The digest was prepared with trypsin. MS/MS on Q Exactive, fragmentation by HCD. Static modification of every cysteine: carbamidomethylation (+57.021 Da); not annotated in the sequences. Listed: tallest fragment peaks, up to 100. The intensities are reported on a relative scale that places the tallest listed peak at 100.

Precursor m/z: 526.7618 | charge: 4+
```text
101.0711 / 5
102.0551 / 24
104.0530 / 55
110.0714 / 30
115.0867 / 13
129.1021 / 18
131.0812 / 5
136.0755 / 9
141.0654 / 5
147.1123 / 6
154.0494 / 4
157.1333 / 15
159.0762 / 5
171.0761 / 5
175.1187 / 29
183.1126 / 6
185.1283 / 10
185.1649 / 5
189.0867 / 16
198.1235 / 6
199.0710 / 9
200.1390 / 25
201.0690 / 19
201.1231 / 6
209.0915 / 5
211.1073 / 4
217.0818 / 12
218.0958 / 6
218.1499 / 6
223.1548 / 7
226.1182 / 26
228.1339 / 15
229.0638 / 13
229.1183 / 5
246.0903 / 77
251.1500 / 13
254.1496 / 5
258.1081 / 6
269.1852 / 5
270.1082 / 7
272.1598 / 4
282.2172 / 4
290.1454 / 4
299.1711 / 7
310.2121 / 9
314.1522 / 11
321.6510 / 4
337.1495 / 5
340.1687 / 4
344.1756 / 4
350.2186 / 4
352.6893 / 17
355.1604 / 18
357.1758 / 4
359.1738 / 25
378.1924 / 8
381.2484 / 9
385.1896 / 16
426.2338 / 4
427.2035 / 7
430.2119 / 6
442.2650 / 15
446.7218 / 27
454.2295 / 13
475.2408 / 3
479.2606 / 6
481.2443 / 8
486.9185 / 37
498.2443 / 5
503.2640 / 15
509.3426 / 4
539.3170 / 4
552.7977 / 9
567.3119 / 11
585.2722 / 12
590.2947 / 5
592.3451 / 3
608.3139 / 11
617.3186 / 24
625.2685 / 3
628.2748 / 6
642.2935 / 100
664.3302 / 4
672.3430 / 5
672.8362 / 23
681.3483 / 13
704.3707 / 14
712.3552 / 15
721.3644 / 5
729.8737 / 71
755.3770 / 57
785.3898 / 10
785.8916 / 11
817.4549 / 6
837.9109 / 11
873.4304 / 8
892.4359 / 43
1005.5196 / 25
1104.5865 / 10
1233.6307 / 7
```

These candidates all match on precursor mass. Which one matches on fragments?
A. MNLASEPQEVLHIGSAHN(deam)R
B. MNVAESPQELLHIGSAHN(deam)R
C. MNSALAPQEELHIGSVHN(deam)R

Candidate A. b and y ions matched in the spectrum: 25 for A, 14 for B and 4 for C.

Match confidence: 99%
Interpreted peaks:
ion	m/z
imm Q	101.0711
imm E	102.0551
imm M	104.0530
imm H	110.0714
internal AS-CO	131.0812
internal AS-H2O	141.0654
internal LA-CO	157.1333
internal AS	159.0762
y_1	175.1187
internal LA	185.1283
internal SE-CO	189.0867
internal PQ-CO	198.1235
internal SE-H2O	199.0710
internal NL-CO	200.1390
internal EV-CO	201.1231
internal EV-H2O	211.1073
internal SE	217.0818
a_2	218.0958
internal LH-CO	223.1548
internal PQ	226.1182
internal NL	228.1339
b_2-NH3	229.0638
internal EV	229.1183
b_2	246.0903
internal LH	251.1500
internal LAS-H2O	254.1496
internal QE	258.1081
internal LAS	272.1598
y_2	290.1454
internal NLA	299.1711
y_6++	321.6510
internal EPQ-H2O	337.1495
internal VLH	350.2186
internal EPQ	355.1604
internal QEV	357.1758
b_3	359.1738
y_7++	378.1924
y_3	427.2035
b_4	430.2119
y_8++	446.7218
internal PQEV	454.2295
internal EVLH	479.2606
y_13+++	486.9185
y_4	498.2443
y_9++	503.2640
y_10++	552.7977
internal PQEVL	567.3119
y_5	585.2722
y_11-H2O++	608.3139
y_11++	617.3186
y_6-NH3	625.2685
b_6-H2O	628.2748
y_6	642.2935
y_12-H2O++	672.3430
y_12-NH3++	672.8362
y_12++	681.3483
internal PQEVLH	704.3707
y_13-NH3++	721.3644
y_13++	729.8737
y_7	755.3770
y_14-H2O++	785.3898
y_14-H2O++ iso1	785.8916
y_15++	837.9109
y_16++	873.4304
y_8	892.4359
y_9	1005.5196
y_10	1104.5865
y_11	1233.6307